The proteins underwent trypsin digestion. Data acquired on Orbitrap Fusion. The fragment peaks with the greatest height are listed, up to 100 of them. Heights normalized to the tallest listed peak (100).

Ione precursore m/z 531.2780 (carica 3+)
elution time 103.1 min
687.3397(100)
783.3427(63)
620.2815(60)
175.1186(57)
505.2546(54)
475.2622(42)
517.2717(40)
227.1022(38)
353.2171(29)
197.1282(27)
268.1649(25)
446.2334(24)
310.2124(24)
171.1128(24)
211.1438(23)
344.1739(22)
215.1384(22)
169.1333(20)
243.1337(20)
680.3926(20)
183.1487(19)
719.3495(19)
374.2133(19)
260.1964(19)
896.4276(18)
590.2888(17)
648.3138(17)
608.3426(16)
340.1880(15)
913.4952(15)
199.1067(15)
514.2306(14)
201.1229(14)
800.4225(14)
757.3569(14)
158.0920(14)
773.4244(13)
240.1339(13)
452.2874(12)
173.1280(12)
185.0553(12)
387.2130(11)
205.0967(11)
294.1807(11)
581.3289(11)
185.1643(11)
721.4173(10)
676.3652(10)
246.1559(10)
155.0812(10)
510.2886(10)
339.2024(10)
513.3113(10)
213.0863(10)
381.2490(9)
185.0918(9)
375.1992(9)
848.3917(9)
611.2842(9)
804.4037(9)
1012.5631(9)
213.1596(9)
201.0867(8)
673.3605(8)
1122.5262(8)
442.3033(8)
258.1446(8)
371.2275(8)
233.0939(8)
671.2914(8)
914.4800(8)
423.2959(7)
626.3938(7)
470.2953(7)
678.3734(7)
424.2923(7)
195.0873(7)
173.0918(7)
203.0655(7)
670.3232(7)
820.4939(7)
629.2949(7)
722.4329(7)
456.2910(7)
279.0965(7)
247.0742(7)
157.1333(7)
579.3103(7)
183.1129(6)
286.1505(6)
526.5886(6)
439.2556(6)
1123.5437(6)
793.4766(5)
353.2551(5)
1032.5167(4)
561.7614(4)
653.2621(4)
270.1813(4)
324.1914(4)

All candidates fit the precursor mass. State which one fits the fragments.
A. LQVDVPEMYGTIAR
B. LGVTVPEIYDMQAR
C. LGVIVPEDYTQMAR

(B)
b and y ions matched to peaks: 2 for A, 13 for B and 5 for C.

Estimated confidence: firm, 99%
Ions assigned: y1 = 175.12 | y2 = 246.16 | y3 = 374.21 | y4 = 505.25 | y5 = 620.28 | y6 = 783.34 | y7 = 896.43 | y9 = 1122.53 | y9^2+ = 561.76 | b2 = 171.11 | b3 = 270.18 | b4 = 371.23 | b5 = 470.30 | y1-17 = 158.09 | b4-18 = 353.22 | b5-18 = 452.29 | b7-18 = 678.37 | a5 = 442.30 | internal GVT-18 = 240.13 | internal GVT = 258.14 | internal PEI = 340.19 | internal VPEI = 439.26
Probable co-eluting peptide: EMTPVAIEAMAAAER/3 at m/z 530.59, with y3 = 375.20 | y4 = 446.23 | y5 = 517.27 | b6 = 629.29 | y6 = 648.31 | y7 = 719.35 | y8 = 848.39 | y10 = 1032.52